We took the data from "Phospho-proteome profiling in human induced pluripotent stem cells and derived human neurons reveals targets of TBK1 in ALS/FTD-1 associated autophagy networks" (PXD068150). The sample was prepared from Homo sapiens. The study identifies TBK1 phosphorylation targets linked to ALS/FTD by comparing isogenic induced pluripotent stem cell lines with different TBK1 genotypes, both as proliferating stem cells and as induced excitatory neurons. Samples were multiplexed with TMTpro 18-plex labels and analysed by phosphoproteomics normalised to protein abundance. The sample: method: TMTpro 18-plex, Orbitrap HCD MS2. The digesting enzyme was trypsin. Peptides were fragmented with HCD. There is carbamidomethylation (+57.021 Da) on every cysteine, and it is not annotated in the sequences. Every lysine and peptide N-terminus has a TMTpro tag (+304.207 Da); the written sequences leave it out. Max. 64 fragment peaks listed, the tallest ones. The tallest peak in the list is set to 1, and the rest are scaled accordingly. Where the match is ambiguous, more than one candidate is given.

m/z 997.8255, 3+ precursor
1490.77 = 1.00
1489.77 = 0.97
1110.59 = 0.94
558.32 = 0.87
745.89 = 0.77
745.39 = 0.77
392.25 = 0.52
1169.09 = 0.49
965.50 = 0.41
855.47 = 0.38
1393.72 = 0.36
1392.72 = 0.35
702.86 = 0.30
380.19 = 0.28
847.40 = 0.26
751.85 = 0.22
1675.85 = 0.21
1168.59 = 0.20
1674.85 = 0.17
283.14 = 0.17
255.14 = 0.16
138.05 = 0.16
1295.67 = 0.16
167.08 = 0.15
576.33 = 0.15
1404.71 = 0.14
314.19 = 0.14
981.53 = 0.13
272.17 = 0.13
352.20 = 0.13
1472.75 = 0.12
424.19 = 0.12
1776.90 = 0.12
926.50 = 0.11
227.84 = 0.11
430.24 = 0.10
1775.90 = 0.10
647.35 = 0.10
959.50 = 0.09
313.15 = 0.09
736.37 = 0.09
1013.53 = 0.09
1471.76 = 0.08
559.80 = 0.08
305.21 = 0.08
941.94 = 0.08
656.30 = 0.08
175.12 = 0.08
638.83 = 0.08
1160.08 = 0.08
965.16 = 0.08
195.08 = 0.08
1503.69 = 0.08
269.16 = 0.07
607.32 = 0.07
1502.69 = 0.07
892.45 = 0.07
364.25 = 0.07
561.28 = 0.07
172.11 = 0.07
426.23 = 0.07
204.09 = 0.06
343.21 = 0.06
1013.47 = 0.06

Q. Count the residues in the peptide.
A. Residue count: 26.

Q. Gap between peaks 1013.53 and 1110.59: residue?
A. A difference of 97.06 is observed; it matches proline (P), residue mass 97.05.

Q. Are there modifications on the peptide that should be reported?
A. Yes. Modification list: phosphorylation on S3.

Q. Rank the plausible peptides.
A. SPS(ph)PPTQHTGQPPGQPSAPSQLSAPR
Certainty: 0.95

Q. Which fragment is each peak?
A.
- y1, 175.12
- y2, 272.17
- y3, 343.21
- y3^2, 172.11
- y4, 430.24
- y8, 855.47
- y9, 926.50
- y10, 1013.53
- y11, 1110.59
- y13, 1295.67
- y14, 1392.72
- y15, 1489.77
- y15^2, 745.39
- y17, 1674.85
- y18, 1775.90
- y23^2, 1168.59
- b1, 392.25
- b3, 656.30
- b11, 1502.69
- b11^2, 751.85
- y2-NH3, 255.14
- y15-H2O, 1471.76
- y15-NH3, 1472.75
- y23-NH3^2, 1160.08
- b3-H3PO4, 558.32
- b7-H3PO4, 981.53
- b8-H3PO4^2, 559.80
- b10-H3PO4^2, 638.83
- b11-H3PO4, 1404.71
- b11-H3PO4^2, 702.86
- b15-H3PO4^2, 892.45
- a1, 364.25
- prec-H3PO4^3, 965.16
- internal-GQP, 283.14
- internal-QPS, 313.15
- internal-GQPP, 380.19
- internal-QHTG, 424.19
- internal-PSQL, 426.23
- internal-PPTQH, 561.28
- whole tag, 305.21
- y15^2 M+1, 745.89
- y23^2 M+1, 1169.09
- y14 M+1, 1393.72
- y15 M+1, 1490.77
- b11 M+1, 1503.69
- y17 M+1, 1675.85
- y18 M+1, 1776.90

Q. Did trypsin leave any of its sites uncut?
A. There are none.

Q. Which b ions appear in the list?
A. b1, b3 and b11.